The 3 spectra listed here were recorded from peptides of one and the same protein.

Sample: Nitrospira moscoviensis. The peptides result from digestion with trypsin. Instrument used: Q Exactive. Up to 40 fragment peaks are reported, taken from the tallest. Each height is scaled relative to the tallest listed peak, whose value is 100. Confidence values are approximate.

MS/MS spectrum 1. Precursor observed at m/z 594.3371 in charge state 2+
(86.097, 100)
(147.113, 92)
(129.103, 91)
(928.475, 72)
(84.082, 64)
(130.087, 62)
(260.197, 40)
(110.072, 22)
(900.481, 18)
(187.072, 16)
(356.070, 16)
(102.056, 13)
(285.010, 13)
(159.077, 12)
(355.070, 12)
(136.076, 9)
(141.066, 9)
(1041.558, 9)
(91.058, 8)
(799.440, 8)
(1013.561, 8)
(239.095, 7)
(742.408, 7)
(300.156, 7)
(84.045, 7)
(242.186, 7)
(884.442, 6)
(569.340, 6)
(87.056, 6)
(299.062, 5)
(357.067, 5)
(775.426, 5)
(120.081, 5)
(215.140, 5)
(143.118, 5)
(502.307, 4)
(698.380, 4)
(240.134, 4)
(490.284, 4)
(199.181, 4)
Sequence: GELLRETEIK - 99%
Fragment annotation:
* 84.045 = immonium E-H2O
* 84.082 = immonium K-NH3
* 86.097 = immonium L/I
* 102.056 = immonium E
* 129.103 = y1-H2O
* 130.087 = y1-NH3
* 147.113 = y1
* 159.077 = a2
* 187.072 = b2
* 242.186 = y2-H2O
* 260.197 = y2
* 300.156 = b3
* 490.284 = y4
* 569.340 = b5
* 698.380 = b6
* 775.426 = y6
* 900.481 = a8
* 928.475 = b8
* 1013.561 = a9
* 1041.558 = b9

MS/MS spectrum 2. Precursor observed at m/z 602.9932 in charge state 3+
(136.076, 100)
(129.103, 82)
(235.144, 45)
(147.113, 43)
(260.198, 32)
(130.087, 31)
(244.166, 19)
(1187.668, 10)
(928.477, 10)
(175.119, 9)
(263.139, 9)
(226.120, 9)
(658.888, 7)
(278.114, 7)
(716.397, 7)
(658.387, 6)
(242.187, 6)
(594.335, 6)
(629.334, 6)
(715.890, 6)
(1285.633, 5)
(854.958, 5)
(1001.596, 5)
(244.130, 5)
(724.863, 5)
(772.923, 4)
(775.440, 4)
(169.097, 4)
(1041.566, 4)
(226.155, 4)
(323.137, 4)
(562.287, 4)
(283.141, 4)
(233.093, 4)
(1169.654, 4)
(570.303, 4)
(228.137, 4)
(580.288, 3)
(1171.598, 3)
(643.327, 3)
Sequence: VYNDKGELLRETEIK - 99%
Fragment annotation:
* 129.103 = y1-H2O
* 130.087 = y1-NH3
* 136.076 = immonium Y
* 147.113 = y1
* 235.144 = a2
* 242.187 = y2-H2O
* 244.130 = int DK
* 260.198 = y2
* 263.139 = b2
* 278.114 = int YN
* 594.335 = y10^2+
* 658.387 = y11^2+
* 658.888 = y11^2+ M+1
* 715.890 = y12^2+
* 716.397 = y12^2+ M+1
* 772.923 = y13^2+
* 775.440 = y6
* 1001.596 = y8
* 1169.654 = y10-H2O
* 1171.598 = b10-NH3
* 1187.668 = y10

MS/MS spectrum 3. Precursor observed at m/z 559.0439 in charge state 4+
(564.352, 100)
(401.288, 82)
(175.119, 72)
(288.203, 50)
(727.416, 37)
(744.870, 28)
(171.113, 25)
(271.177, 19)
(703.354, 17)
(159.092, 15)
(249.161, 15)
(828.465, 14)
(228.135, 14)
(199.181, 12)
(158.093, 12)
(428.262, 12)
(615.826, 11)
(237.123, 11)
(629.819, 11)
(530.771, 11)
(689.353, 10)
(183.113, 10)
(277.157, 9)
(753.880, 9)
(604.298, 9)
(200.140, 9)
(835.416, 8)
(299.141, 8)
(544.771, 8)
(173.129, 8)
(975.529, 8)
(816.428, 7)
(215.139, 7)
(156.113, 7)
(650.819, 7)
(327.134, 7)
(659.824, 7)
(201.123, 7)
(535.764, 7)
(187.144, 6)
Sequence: GIEDDKHRHGLFTYYLLR - 99%
Fragment annotation:
* 158.093 = y1-NH3
* 171.113 = b2
* 175.119 = y1
* 249.161 = int YL-CO
* 271.177 = y2-NH3
* 277.157 = int YL
* 288.203 = y2
* 299.141 = int YY-CO
* 327.134 = int YY
* 401.288 = y3
* 535.764 = b9-H2O^2+
* 544.771 = b9^2+
* 564.352 = y4
* 629.819 = b11^2+
* 703.354 = b12^2+
* 727.416 = y5
* 744.870 = b13-H2O^2+
* 753.880 = b13^2+
* 828.465 = y6
* 835.416 = b14^2+
* 975.529 = y7

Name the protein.
Peptidase C14 caspase domain-containing protein (NITMOv2_3684, A0A0K2GGK9).

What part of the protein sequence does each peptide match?
VYNDKGELLRETEIK (144-158), GELLRETEIK (149-158), GIEDDKHRHGLFTYYLLR (543-560).

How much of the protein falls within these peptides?
5% (33 of 630 residues).